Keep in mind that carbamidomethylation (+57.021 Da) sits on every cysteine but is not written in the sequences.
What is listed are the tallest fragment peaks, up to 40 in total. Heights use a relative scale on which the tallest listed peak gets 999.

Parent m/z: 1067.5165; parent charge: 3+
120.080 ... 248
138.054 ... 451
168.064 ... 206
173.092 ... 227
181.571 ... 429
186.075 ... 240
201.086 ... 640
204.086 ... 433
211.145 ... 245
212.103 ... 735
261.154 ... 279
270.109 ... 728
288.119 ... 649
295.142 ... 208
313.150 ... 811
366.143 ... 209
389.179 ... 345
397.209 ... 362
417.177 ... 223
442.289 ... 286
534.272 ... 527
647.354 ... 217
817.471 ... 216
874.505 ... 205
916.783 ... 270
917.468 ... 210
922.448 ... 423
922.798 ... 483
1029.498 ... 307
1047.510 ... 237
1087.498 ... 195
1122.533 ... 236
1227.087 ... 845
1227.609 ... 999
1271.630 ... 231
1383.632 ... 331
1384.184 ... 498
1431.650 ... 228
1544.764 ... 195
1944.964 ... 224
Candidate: AESFPNTPLADLGQ[Deamidated]DVICSHTEGLICLNK
Confidence in the match: 80%
Alternative assignments: none
Measured neutral mass: 3199.528 Da
Peak annotations:
imm F	120.080
a2	173.092
b2	201.086
internal PL	211.145
internal PN	212.103
y2	261.154
b3-H2O	270.109
b3	288.119
internal PNT-H2O	295.142
internal PNT	313.150
internal PLAD	397.209
b4-H2O	417.177
y4	534.272
y5	647.354
y7	817.471
y18^2	1029.498
y20^2	1122.533
y22^2	1227.609
y11	1271.630
y12	1431.650
y13	1544.764

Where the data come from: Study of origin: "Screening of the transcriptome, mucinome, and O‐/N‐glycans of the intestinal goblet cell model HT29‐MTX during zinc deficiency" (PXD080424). Material from Homo sapiens was analysed. Digestion: trypsin. Measured on Orbitrap Eclipse (HCD).